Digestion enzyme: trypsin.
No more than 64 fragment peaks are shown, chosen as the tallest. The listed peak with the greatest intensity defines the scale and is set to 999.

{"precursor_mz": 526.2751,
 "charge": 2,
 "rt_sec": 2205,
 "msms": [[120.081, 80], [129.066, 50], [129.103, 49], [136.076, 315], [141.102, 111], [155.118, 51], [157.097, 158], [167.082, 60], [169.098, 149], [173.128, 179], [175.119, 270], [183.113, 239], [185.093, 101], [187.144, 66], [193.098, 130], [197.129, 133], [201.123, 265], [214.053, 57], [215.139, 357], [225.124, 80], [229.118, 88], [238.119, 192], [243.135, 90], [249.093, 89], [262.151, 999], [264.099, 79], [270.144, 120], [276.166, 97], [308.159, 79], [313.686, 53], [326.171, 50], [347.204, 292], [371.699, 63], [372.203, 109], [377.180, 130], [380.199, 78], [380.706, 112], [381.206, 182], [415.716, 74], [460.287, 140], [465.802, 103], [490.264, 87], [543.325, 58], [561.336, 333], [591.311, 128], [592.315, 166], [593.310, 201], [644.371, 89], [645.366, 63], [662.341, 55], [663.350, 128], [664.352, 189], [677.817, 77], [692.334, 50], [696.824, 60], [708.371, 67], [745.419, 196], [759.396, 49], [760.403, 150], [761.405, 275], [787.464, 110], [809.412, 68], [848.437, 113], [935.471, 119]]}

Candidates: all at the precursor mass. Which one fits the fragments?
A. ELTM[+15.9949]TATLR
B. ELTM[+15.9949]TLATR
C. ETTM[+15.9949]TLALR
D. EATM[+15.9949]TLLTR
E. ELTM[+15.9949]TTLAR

Selected: B, ELTM[+15.9949]TLATR.

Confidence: secure
Interpreted peaks: 175.12 (y1), 215.14 (a2), 225.12 (b2-H2O), 243.14 (b2), 276.17 (y2), 326.17 (b3-H2O), 347.20 (y3), 460.29 (y4), 543.33 (y5-H2O), 561.34 (y5), 644.37 (y6-CH4SO), 708.37 (y6), 745.42 (y7-CH4SO), 809.41 (y7)